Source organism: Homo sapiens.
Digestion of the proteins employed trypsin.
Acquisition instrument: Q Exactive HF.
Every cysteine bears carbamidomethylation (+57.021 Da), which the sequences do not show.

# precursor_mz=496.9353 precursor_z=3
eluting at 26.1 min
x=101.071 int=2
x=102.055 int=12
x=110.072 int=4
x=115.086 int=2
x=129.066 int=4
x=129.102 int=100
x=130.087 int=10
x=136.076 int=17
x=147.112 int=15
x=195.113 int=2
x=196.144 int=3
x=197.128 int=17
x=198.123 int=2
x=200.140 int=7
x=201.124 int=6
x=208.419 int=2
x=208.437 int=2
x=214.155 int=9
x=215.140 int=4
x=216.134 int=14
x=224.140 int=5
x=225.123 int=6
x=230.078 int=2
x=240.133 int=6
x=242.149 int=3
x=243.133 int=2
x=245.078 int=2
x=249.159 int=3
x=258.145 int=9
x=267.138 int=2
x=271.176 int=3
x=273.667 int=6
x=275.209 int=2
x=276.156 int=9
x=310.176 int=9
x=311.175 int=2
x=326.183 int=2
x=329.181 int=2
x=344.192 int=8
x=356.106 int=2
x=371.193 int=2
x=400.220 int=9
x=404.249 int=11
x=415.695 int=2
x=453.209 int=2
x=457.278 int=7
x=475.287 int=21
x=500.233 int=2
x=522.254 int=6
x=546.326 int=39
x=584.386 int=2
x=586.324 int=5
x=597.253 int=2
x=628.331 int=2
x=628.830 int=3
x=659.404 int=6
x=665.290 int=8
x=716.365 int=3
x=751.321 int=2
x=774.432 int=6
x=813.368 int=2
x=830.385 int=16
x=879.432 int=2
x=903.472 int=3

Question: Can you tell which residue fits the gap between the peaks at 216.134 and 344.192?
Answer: The gap amounts to 128.058; the matching residue is glutamine (Q) at residue mass 128.059.

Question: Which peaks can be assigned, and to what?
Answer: {"y1 +K": 147.112, "y2 +E": 276.156, "y3 +K": 404.249, "y4 +A": 475.287, "y5 +A": 546.326, "y5++": 273.667, "y6 +I": 659.404, "y7 +D": 774.432, "y8 +E": 903.472, "b2 +SK": 216.134, "b3 +Q": 344.192, "b4 +L": 457.278, "b5 +E": 586.324, "b7 +ED": 830.385, "b7++": 415.695, "y1-H2O": 129.102, "y1-NH3": 130.087, "y2-H2O": 258.145, "y11-H2O++": 628.331, "y11-NH3++": 628.830, "b2-H2O": 198.123, "b3-H2O": 326.183, "b7-NH3": 813.368, "internal AK": 200.140, "internal QL-CO": 214.155, "internal LE-CO": 215.140, "internal LE-H2O": 225.123, "internal QL": 242.149, "internal LE": 243.133, "internal ED": 245.078, "internal AAK": 271.176, "internal AKE": 329.181, "internal QLE": 371.193, "internal AAKE": 400.220, "internal QLEE": 500.233, "Q immonium": 101.071, "E immonium": 102.055}

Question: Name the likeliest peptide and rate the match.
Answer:
  SKQLEEDIAAKEK | 99%

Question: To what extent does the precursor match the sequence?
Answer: m/z (calc) = 496.9350; error = +0.6 ppm.

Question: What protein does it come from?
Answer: Isoform 6 of Tropomyosin alpha-1 chain (TPM1, P09493-6), residues 36 to 48.